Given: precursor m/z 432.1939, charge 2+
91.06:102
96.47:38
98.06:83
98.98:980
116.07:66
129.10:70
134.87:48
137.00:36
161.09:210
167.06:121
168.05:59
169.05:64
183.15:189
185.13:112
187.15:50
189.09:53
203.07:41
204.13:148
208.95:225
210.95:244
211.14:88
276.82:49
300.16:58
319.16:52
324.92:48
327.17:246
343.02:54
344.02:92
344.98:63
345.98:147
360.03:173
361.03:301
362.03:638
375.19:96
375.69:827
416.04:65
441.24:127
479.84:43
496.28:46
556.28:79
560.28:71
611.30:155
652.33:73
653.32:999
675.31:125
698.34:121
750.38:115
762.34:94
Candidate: TSDLM(ox)DR(+10)
Confidence: 0.85
Modified residues: oxidation on M5 and a heavy SILAC label on R7
Chemical formula: C26[13C]6H56N6[15N]4O15S
Theoretical neutral mass: 862.3730 Da
Mass error: +0.3 ppm
Intensity explained: 11%
Bond coverage: 5 of 6
Precursor neutral mass: 862.373 Da
Order taken from the database: L4-M5
Assigned peaks:
185.13 y1+
300.16 y2+
560.28 y4+
675.31 y5+
762.34 y6+
189.09 b2+
496.28 y4-CH4SO+
698.34 y6-CH4SO+
161.09 a2+

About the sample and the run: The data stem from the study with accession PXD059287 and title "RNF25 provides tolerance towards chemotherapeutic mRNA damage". Sample source (organism): Homo sapiens. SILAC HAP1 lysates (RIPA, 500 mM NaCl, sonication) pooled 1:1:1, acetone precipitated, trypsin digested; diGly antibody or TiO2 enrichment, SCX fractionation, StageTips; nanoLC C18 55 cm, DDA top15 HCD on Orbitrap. Sample conditions: strain: HAP1; material: cells; dose: 5 µM; time: 4 hours; extract: diGly (ubiquitin remnant) peptide enrichment. Proteolysis: trypsin. MS instrument: Q Exactive Plus | fragmentation: HCD.